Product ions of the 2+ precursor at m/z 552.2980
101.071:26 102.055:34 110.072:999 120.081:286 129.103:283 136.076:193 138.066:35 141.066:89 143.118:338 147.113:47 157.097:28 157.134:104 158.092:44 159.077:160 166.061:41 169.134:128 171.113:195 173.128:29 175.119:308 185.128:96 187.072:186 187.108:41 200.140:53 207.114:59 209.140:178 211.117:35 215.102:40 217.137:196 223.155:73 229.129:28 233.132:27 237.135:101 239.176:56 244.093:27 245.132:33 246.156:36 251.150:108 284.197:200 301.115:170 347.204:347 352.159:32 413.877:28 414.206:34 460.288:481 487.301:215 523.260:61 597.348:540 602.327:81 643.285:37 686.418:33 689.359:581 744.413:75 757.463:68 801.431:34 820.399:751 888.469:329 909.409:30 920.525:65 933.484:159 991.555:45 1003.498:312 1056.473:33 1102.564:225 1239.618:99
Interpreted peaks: {"175.119": "y1", "487.301": "y4", "602.327": "y5", "689.359": "y6", "820.399": "y7", "933.484": "y8", "171.113": "b2", "284.197": "b3", "158.092": "y1-NH3", "143.118": "a2", "101.071": "immonium Q"}
Matches:
1. GLIMSDQAIR (0.98)
Modified residues: none
Elemental formula: C46H82N14O15S
Protein match: N-acetyl-alpha-D-glucosaminyl L-malate deacetylase 1 (bshB1, P42981)
Position in protein: 78-87
Protein's organism: Bacillus subtilis
Order not fixed by the main ion series: G1-L2, Q7-I9

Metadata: The sample material stems from Bacillus subtilis subsp. subtilis str. 168. The study maps protein–protein interactions in Bacillus subtilis by combining in-cell crosslinking MS, co-fractionation MS and AlphaFold-Multimer structure prediction. In this co-fractionation dataset, lysates of cells crosslinked in vivo with DSSO and of untreated cells (three replicates each) were separated by size exclusion chromatography and fractions analysed by label-free LC-MS/MS to compare co-elution profiles. Sample details: strain: 168. The digesting enzyme was trypsin. Spectra from Q Exactive.